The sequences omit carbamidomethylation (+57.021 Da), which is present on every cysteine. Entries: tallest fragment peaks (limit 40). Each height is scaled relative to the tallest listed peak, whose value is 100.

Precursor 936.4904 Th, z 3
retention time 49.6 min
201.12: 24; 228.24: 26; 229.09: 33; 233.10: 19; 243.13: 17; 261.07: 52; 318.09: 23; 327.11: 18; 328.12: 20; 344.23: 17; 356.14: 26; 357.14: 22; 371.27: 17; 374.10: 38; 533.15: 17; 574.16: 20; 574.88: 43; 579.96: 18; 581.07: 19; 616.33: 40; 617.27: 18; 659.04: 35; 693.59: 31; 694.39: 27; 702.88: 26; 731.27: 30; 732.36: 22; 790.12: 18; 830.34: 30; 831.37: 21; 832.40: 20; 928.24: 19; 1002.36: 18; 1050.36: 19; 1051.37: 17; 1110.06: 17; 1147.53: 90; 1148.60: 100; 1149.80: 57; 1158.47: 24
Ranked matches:
#1 VGALEGAPHGITVNALCPGYVDTQLVR | 0.90
Calculated monoisotopic mass: 2806.4436 Da | Mass error: +2.1 ppm | Intensity explained: 28% | Taxon: Bacillus subtilis | Order not fixed by the main ion series: V1-A3, L4-I11, T12-N14, A15-C17, G19-Y20, T23-R27
Peak assignments:
m/z 1147.53: y10
m/z 616.33: y5
m/z 659.04: b14++
m/z 830.34: y7
m/z 731.27: y6
m/z 228.24: b3
m/z 574.16: y10++
m/z 1050.36: y9
m/z 617.27: y5 isotope
m/z 1002.36: b11

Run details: This sample is of Bacillus subtilis subsp. subtilis NCIB 3610 = ATCC 6051 = DSM 10 origin. The sample: strain: NCIB 3610; material: pellicle biofilm cells; time: 28 h. The proteins were cleaved with trypsin. For these spectra the fragmentation method was HCD. Low-resolution MS/MS; allow 0.5 m/z on fragment masses.